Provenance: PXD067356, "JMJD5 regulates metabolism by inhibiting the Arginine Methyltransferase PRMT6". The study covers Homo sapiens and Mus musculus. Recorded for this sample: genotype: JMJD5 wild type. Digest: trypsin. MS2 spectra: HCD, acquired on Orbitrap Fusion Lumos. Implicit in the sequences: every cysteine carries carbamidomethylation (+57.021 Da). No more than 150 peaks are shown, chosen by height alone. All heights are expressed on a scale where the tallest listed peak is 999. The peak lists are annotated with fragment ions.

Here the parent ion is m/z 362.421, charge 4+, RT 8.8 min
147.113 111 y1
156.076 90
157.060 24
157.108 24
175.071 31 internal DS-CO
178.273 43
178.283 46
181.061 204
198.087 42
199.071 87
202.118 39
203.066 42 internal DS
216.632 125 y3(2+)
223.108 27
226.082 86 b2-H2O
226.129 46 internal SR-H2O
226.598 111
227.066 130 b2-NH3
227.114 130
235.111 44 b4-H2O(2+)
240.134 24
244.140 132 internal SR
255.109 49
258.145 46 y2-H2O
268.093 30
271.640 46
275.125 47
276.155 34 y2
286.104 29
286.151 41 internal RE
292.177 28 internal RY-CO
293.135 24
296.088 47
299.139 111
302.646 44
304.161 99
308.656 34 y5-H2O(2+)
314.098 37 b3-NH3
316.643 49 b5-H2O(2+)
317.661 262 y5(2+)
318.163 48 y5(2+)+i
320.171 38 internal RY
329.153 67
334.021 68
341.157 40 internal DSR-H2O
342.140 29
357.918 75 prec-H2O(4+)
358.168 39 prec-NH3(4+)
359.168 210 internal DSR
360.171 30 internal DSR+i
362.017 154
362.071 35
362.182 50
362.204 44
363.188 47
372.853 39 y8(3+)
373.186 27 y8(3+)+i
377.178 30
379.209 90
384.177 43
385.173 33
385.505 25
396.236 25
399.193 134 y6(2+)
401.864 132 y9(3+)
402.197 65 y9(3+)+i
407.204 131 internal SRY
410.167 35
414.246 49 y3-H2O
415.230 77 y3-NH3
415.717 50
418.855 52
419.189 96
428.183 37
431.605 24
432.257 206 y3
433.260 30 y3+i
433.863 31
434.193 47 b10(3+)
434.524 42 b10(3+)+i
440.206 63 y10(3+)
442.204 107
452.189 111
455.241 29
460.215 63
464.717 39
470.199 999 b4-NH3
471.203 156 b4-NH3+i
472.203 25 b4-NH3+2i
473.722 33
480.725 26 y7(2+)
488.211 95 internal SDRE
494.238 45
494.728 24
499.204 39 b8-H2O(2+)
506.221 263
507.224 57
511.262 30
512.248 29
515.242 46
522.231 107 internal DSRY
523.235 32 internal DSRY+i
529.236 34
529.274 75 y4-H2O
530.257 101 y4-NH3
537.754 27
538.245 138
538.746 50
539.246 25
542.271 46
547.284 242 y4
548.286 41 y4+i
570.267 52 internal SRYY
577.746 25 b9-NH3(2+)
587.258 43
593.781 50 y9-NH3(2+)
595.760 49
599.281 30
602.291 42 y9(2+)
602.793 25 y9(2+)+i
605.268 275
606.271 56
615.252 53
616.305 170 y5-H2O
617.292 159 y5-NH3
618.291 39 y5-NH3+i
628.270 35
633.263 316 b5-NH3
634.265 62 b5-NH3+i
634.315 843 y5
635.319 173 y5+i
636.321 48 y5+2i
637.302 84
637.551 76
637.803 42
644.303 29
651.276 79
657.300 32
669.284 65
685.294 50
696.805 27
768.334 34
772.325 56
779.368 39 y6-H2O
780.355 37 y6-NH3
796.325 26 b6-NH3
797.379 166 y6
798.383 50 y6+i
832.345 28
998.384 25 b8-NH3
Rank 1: QDSRYYSDREK (near certain)
Modifications: none
Elemental formula: C60H91N19O23
Calculated mass: 1445.6535 Da
Backbone bonds with an ion: 10 of 10
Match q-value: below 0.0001
Neutral mass: 1445.655 Da
Residues the ladder does not order: none